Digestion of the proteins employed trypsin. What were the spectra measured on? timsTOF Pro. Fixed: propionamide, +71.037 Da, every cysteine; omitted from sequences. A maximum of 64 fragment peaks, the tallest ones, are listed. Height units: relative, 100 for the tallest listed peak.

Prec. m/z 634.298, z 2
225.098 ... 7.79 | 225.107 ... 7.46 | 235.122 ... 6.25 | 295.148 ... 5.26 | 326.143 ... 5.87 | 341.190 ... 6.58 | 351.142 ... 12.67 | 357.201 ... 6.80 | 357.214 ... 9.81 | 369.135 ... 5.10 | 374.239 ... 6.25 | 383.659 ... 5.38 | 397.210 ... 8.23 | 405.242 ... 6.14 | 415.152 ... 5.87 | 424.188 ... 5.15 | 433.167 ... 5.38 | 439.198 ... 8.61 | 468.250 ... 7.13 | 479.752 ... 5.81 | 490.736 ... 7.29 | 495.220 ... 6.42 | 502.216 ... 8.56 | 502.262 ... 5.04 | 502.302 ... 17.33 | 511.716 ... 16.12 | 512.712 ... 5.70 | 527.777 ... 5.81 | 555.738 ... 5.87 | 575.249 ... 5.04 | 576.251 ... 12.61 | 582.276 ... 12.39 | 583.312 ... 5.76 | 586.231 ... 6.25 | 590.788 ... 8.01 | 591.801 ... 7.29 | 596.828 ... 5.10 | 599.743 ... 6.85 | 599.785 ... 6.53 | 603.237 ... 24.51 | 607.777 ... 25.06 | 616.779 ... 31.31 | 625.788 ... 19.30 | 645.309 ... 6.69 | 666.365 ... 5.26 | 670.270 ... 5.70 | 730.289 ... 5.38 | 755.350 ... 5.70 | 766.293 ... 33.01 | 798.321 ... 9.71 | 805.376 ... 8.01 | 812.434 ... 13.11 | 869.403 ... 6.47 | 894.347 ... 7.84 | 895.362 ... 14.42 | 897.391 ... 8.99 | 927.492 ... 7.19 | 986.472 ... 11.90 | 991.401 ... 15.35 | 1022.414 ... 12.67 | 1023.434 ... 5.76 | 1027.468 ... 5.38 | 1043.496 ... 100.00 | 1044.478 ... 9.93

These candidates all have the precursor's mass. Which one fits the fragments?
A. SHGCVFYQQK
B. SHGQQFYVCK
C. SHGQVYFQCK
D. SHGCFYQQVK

Select D (SHGCFYQQVK).

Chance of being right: 0.99
Annotation: 1043.50 = y8, 766.29 = b6, 603.24 = b5, 625.79 = prec-NH3 2+, 502.30 = y4, 511.72 = b8 2+, 812.43 = y6, 1022.41 = b8, 582.28 = y9-NH3 2+, 986.47 = y7, 357.21 = y3-NH3, 439.20 = int. FYQ, 590.79 = y9 2+, 894.35 = b7, 225.10 = b2, 374.24 = y3, 383.66 = b6 2+, 369.14 = int. HGC